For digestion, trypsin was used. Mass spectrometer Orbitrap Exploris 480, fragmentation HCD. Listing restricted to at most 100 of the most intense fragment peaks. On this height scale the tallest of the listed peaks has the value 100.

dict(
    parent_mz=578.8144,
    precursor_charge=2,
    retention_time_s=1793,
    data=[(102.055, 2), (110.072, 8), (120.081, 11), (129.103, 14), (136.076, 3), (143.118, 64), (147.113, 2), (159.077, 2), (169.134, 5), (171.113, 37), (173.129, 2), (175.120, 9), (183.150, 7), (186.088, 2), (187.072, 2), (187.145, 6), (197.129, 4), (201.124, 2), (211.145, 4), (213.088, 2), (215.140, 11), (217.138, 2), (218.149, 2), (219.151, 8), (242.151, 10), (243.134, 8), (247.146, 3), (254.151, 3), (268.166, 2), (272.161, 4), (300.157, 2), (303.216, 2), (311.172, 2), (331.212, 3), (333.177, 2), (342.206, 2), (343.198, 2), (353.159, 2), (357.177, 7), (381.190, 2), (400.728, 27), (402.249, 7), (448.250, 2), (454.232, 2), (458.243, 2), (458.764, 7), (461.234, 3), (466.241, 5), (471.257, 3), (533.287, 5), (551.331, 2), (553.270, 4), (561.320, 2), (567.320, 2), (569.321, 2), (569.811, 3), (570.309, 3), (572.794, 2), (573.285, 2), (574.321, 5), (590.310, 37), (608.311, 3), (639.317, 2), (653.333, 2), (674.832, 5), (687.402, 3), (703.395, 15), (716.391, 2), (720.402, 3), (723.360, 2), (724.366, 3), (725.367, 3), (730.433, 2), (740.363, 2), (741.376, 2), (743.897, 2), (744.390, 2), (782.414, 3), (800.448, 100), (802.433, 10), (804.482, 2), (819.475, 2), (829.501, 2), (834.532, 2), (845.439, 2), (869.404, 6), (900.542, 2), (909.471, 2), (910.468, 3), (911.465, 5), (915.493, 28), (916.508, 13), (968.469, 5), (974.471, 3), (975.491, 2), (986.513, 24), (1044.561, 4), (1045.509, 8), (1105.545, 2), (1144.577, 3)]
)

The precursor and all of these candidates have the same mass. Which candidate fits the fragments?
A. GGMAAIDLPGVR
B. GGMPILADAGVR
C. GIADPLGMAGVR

Option C. b and y ions with a match: 2 for A, 4 for B and 15 for C.

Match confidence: 0.99
Assigned peaks:
800.448,y(8)
143.118,a(2)
171.113,b(2)
590.310,y(6)
400.728,y(8)^2+
986.513,y(10)
703.395,y(7)
242.151,b(3)
175.120,y(1)
183.150,internal-PL-28
357.177,b(4)
402.249,y(4)
533.287,y(5)
211.145,internal-PL
331.212,y(3)
570.309,p-18^2+ 13C
569.811,p-18^2+
454.232,b(5)
268.166,internal-PLG
458.243,y(9)^2+
573.285,y(6)-17
159.077,internal-AD-28
567.320,b(6)
187.072,internal-AD
300.157,internal-IAD
213.088,internal-DP